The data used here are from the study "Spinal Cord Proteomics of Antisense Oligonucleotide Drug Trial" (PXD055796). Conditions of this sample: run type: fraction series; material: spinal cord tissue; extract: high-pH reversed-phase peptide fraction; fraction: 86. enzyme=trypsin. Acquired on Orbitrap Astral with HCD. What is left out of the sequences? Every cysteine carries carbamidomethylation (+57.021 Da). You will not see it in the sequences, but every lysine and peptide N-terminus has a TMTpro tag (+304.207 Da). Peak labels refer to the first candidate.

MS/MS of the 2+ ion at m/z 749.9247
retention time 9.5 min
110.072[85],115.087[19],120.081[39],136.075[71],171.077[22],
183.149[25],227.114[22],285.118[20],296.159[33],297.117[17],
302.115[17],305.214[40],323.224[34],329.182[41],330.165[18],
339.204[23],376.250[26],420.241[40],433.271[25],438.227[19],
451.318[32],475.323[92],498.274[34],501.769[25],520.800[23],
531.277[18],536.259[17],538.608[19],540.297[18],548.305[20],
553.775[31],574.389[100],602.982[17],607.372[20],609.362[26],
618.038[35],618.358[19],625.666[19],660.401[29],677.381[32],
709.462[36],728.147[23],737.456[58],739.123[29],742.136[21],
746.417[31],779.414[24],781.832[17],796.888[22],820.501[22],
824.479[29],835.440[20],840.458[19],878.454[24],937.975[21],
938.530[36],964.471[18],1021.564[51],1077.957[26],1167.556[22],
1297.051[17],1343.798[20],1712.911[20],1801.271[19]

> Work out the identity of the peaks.
b1 +A	376.250
b2 +V	475.323
b3 +V	574.389
b4 +Y	737.456
b5 +S	824.479
b6 +N	938.530
y3-H2O	329.182
y3-NH3	330.165
b7-H2O	1021.564
a4	709.462
Y immonium	136.075
whole tag	305.214

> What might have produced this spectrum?
* AVVYSNTIQSI (0.99)

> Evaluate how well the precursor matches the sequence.
The mass error is -1.0 ppm, as the calculated m/z is 749.9255.

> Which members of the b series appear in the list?
b1, b2, b3, b4, b5 and b6.